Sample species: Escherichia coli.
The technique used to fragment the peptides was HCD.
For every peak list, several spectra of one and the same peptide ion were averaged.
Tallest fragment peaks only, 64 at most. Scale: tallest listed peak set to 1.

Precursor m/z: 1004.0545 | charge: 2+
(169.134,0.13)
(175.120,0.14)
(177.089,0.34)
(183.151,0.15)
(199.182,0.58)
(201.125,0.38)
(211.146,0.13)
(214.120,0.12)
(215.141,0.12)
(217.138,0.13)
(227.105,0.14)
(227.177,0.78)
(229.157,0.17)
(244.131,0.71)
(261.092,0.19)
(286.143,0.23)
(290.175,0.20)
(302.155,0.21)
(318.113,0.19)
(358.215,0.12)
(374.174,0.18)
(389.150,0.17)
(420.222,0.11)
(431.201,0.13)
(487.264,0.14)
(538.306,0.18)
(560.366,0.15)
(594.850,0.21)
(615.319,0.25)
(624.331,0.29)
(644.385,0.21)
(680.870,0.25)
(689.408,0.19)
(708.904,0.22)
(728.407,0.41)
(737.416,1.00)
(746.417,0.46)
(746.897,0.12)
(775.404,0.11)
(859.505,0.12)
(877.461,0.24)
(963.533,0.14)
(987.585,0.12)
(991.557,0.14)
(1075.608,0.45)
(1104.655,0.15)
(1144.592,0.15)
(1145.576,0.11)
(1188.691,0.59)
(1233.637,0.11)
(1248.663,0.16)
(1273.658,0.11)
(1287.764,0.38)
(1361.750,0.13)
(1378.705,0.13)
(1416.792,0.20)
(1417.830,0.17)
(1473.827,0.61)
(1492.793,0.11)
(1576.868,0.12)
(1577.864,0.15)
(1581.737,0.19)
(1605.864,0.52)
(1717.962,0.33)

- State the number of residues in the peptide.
  18 amino acid residues.

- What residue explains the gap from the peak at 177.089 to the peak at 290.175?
  Taking the difference yields 113.086, in agreement with leucine or isoleucine (L/I), residue mass 113.084.

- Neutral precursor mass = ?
  Applying (m/z − 1.00728) × 2 yields 2006.094 Da.

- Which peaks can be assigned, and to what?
  177.089 (y2 +SA); 290.175 (y3 +I); 227.177 (b2 +LL); 358.215 (b3 +M); 487.264 (b4 +E); 615.319 (b5 +Q); 728.407 (b6 +L); 1075.608 (b9 +PHL); 538.306 (b9 2+); 1188.691 (b10 +L); 594.850 (b10 2+); 1287.764 (b11 +V); 644.385 (b11 2+); 1416.792 (b12 +E); 708.904 (b12 2+); 1473.827 (b13 +G); 737.416 (b13 2+); 1717.962 (b15 +ML); 199.182 (a2); 183.151 (int LP-CO); 201.125 (int IS); 211.146 (int LP); 261.092 (int ME); 286.143 (int VEG); 302.155 (int GML); 318.113 (int EGM); 374.174 (int LME); 389.150 (int MEQ); 431.201 (int EGML); 560.366 (int PHLLV); 689.408 (int PHLLVE)

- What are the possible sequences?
  LLMEQLPHLLVEGMLISA (confidence 0.99)

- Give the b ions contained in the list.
  b2, b3, b4, b5, b6, b9, b10, b11, b12, b13 and b15.

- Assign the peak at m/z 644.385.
  m/z 644.385 corresponds to b11 2+, i.e. the first 11 residues (LLMEQLPHLLV), charge 2+.